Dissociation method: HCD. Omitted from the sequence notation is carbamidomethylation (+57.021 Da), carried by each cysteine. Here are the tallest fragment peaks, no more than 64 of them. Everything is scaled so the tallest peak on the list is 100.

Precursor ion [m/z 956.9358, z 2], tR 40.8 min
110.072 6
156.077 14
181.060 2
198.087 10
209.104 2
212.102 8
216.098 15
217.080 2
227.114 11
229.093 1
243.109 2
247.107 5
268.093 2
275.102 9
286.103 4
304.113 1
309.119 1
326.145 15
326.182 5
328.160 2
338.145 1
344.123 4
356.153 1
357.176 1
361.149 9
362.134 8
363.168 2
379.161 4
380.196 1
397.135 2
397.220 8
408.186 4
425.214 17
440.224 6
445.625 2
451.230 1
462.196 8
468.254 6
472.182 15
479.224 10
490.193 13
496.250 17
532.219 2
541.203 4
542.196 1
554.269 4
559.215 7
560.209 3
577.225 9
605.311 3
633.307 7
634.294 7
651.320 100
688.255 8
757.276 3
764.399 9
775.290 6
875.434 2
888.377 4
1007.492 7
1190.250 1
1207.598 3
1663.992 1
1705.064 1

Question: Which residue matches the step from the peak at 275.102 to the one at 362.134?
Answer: The spacing of 87.032 matches serine (S), whose residue mass is 87.032.

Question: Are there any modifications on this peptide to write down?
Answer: Yes. Present: cyclisation to pyroglutamate on the N-terminus.

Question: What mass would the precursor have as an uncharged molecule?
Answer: Result 1911.857 Da; calc: (m/z − 1.00728) × 2.

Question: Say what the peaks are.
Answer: 156.077 y1 | 227.114 y2 | 326.182 y3 | 440.224 y4 | 554.269 y5 | 651.320 y6 | 764.399 y7 | 1007.492 y9 | 1207.598 y11 | 275.102 b2 | 362.134 b3 | 490.193 b4 | 577.225 b5 | 209.104 y2-H2O | 634.294 y6-NH3 | 875.434 y8-NH3 | 344.123 b3-H2O | 472.182 b4-H2O | 559.215 b5-H2O | 688.255 b6-H2O | 775.290 b7-H2O | 888.377 b8-H2O | 247.107 a2 | 462.196 a4 | 198.087 int(SQ-H2O) | 212.102 int(PN) | 216.098 int(SQ) | 217.080 int(SE) | 229.093 int(NN) | 286.103 int(SES-H2O) | 304.113 int(SES) | 326.145 int(PNN) | 328.160 int(NNV) | 357.176 int(LDQ) | 361.149 int(YSQ-H2O) | 379.161 int(YSQ) | 425.214 int(PNNV) | 496.250 int(PNNVA) | 110.072 imm(H)

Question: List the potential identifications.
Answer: (pyro)-QYSQSESLDQIPNNVAH
Reliability: 99%

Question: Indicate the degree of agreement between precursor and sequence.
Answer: m/z calculated: 956.9372. Resulting error: -1.5 ppm.